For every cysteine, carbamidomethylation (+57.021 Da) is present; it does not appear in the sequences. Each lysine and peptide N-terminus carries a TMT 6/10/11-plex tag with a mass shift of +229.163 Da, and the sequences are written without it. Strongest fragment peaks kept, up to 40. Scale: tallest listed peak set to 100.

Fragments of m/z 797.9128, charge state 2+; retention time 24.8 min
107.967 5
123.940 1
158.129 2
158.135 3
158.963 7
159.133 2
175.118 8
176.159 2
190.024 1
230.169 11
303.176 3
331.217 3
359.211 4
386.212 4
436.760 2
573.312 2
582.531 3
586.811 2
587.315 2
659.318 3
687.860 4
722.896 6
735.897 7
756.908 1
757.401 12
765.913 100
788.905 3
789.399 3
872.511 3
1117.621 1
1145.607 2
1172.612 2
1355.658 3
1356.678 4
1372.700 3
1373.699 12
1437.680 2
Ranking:
1. EGNEKEM[Oxidation]QR [high, 90%]
Mods: oxidation on M7
Calculated monoisotopic mass: 1593.8187 Da
Precursor mass error: -4.8 ppm
Explained intensity: 64%
Backbone bonds with an ion: 5 of 8
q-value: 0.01
Protein match: Phosphatidylinositol 3-kinase regulatory subunit beta (Pik3r2, O08908)
Location: 506-514
Organism: Mus musculus
Observed mass: 1593.811 Da
Order not fixed by the main ion series: G2-E4, K5-E6
Marked peaks: 175.118 = y(1), 230.169 = whole tag, 303.176 = y(2), 331.217 = a(1), 359.211 = b(1), 386.212 = y(3)-64, 573.312 = b(6)(2+), 659.318 = b(4), 765.913 = prec-64(2+), 788.905 = prec-18(2+), 789.399 = prec-17(2+), 872.511 = y(5)-64, 1117.621 = a(6), 1145.607 = b(6), 1172.612 = y(8)-64

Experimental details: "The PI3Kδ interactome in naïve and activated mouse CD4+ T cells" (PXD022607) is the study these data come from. Source species: Mus musculus. Experimental condition: material: CD4+ T cell blasts; extract: streptavidin affinity purification; mixed: p110δ-AviTag vs control pull-down, unstimulated vs TCR-stimulated. Proteolysis: trypsin. How were the spectra acquired? On Q Exactive Plus, using HCD.